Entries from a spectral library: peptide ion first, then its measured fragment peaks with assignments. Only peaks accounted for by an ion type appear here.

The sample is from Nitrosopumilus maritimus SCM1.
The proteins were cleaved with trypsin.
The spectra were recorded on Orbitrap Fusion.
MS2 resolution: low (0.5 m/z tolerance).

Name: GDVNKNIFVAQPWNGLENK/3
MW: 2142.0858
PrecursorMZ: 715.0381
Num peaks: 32
147.16 44 y1
243.13 53 y2-H2O
261.21 57 y2
430.74 71 y7 2+
444.75 78 b8 2+
479.31 216 y8 2+
494.24 56 b9 2+
514.31 42 b5
534.27 42 y9-H2O 2+
560.34 91 y5
628.33 86 b6 or y11 2+
674.42 193 y6
675.39 64 y6 iso1
741.41 279 b7
742.47 93 b7 iso1
843.45 42 y7-NH3
860.47 114 y7
861.44 65 y7 iso1
888.56 340 b8
889.53 158 b8 iso1
940.50 102 y8-NH3
957.51 999 y8
958.58 554 y8 iso1
987.55 125 b9
988.54 84 b9 iso1
1058.62 71 b10
1068.55 156 y9-NH3
1069.56 91 y9-NH3 iso1
1085.57 94 y9
1156.62 87 y10
1157.58 48 y10 iso1
1186.63 54 b11
Estimated confidence: firm, 99%

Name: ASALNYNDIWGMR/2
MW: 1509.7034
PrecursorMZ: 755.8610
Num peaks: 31
131.10 44 a2
141.03 79 b2-H2O
157.10 63 y1-H2O
175.05 82 y1
212.13 604 b3-H2O
230.10 176 b3
306.16 61 y2
315.22 125 a4
326.23 35 b4-NH3
343.18 62 b4
363.21 378 y3
440.25 135 b5-NH3
457.30 43 b5
549.30 397 y4
550.24 59 y4 iso1
603.23 44 b6-NH3
662.40 317 y5
663.42 63 y5 iso1
777.43 237 y6
778.38 51 y6 iso1
874.43 65 y7-NH3
891.45 778 y7
1037.55 40 y8-NH3
1054.53 780 y8
1151.56 130 y9-NH3
1152.51 75 y9-NH3 iso1
1168.56 999 y9
1264.57 35 y10-NH3
1281.69 130 y10
1282.62 99 y10 iso1
1352.73 64 y11
Estimated confidence: firm, 99%

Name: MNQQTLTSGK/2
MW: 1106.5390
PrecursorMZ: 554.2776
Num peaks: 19
129.09 904 y1-H2O
147.07 862 y1
204.16 273 y2
229.15 421 b2-NH3
246.12 464 b2
291.22 343 y3
357.21 335 b3-NH3
392.25 642 y4
484.23 311 b4-H2O
502.20 227 b4
505.30 436 y5
545.24 439 parent-H2O 2+
606.38 999 y6
607.41 257 y6 iso1
734.42 682 y7
845.46 463 y8-NH3
862.44 722 y8
863.50 315 y8 iso1
976.58 314 y9
Estimated confidence: firm, 99%